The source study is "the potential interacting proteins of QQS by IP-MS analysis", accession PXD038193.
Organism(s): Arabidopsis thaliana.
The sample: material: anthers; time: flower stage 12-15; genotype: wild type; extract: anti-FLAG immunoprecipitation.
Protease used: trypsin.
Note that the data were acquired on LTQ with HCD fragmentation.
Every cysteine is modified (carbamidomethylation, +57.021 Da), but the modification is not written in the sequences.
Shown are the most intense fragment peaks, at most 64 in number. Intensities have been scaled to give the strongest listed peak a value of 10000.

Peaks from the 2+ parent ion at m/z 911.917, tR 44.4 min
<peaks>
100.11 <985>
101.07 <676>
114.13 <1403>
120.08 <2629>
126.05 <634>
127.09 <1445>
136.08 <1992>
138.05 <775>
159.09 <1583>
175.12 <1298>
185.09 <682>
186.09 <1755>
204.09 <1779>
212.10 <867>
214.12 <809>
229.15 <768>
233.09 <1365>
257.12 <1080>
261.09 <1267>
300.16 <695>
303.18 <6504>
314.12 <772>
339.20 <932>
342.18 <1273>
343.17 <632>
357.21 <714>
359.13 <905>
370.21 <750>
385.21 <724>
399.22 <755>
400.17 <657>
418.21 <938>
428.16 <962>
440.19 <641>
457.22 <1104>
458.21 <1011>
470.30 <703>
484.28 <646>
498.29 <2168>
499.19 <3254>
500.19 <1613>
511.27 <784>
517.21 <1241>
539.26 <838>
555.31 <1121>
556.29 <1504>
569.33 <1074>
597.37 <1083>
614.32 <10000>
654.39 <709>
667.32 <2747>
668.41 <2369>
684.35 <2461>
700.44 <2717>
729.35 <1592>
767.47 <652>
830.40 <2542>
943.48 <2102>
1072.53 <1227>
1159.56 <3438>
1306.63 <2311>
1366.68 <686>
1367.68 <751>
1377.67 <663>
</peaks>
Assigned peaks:
ion	m/z
imm Q	101.07
imm F	120.08
y1	175.12
internal AN	186.09
a2	233.09
internal ANA	257.12
b2	261.09
y2	303.18
b3-H2O	314.12
y3	418.21
b4-H2O	428.16
b5-H2O	499.19
b5	517.21
y5	614.32
y6	729.35
y7	830.40
y8	943.48
y9	1072.53
y10	1159.56
y11	1306.63
y12	1377.67
Suggested sequence: EMANAFSELTDPVDQR, probability 99%
PTMs: none
Chemical formula: C76H119N21O29S
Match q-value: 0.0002
Precursor neutral mass: 1821.819 Da
Order not fixed by the main ion series: E1-M2, A3-N4, P12-V13